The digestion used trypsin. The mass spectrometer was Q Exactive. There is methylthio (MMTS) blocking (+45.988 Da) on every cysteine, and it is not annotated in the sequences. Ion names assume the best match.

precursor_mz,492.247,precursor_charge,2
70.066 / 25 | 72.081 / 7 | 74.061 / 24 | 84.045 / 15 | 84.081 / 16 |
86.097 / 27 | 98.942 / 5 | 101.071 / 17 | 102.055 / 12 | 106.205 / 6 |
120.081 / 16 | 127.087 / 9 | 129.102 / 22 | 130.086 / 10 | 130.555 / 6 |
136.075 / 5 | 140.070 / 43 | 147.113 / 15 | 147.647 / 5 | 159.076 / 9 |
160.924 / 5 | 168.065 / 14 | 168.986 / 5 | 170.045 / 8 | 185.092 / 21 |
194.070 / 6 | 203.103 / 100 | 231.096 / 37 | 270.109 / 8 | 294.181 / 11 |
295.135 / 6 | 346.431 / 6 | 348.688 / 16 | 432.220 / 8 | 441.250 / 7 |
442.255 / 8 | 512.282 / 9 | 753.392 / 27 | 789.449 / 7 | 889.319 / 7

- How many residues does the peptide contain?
  9 residues.

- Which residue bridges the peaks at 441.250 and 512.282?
  A residue mass of 71.037, that of alanine (A), matches the observed gap of 71.032.

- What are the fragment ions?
  70.07 = Imm-P, 74.06 = a1, 84.05 = Imm-E-H2O, 84.08 = Imm-K-NH3, 102.06 = Imm-E, 120.08 = Imm-F, 129.10 = y1-H2O, 130.09 = y1-NH3, 147.11 = y1, 159.08 = SA internal, 185.09 = PS internal, 203.10 = a2, 231.10 = b2, 270.11 = b3-H2O, 294.18 = y2, 348.69 = y6 2+, 441.25 = y3, 512.28 = y4, 753.39 = y7

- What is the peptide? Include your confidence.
  TEGPSAFFK 99%

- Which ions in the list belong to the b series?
  b2.

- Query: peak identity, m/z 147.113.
  The signal at m/z 147.113 corresponds to y1, namely the last residue (K), charge 1+.

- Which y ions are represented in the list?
  y1, y2, y3, y4, y6 and y7.

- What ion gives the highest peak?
  You are looking at a2 at m/z 203.103, which corresponds to the first 2 residues (TE), charge 1+, minus CO.